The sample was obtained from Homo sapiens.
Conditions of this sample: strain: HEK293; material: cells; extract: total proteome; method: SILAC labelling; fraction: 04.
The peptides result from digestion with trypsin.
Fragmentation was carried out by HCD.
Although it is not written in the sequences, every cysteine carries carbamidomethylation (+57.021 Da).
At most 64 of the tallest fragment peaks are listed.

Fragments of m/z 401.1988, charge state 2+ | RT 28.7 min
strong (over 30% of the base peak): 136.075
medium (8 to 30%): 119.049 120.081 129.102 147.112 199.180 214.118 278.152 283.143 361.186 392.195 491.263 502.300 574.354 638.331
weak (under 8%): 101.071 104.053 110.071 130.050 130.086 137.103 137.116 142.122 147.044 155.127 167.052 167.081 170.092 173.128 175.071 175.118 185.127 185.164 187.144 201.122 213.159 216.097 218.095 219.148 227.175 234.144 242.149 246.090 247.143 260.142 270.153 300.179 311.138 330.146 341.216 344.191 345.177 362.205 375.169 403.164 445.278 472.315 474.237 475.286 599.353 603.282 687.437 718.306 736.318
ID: YFVNMK - 90%
Mods: none
Chemical formula: C38H56N8O9S
Monoisotopic mass: 800.3891 Da
Matched intensity: 68%
Protein: 5'-3' exoribonuclease 1 (XRN1, Q8IZH2)
Position in protein: 149-154
Assignments: {"104.053": "imm M", "120.081": "imm F", "129.102": "y1-H2O", "130.086": "y1-NH3", "136.075": "imm Y", "147.112": "y1", "214.118": "internal VN", "218.095": "internal NM-CO", "219.148": "internal FV-CO", "246.090": "internal NM", "247.143": "internal FV", "260.142": "y2-H2O", "278.152": "y2", "283.143": "a2", "311.138": "b2", "361.186": "internal FVN", "375.169": "y3-NH3", "392.195": "y3", "474.237": "y4-NH3", "491.263": "y4", "638.331": "y5"}